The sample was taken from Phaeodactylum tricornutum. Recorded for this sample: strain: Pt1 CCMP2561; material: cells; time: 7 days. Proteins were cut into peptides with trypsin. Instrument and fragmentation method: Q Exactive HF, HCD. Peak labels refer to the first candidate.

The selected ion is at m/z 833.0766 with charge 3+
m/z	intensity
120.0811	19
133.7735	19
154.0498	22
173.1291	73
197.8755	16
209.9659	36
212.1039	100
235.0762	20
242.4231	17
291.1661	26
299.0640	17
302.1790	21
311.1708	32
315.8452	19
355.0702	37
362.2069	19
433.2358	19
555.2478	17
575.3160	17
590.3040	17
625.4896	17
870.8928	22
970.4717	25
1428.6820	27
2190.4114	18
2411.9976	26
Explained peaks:
- 291.1661: y3
- 362.2069: y4
- 433.2358: y5
- 575.3160: y7
- 870.8928: y19(2+)
- 173.1291: a2
- 311.1708: int(VPN)
- 120.0811: F immonium
ID: TVPNVFVGGQHVGGNDDTQAAAASGK (prob. 60%)
Neutral mass: 2496.208 Da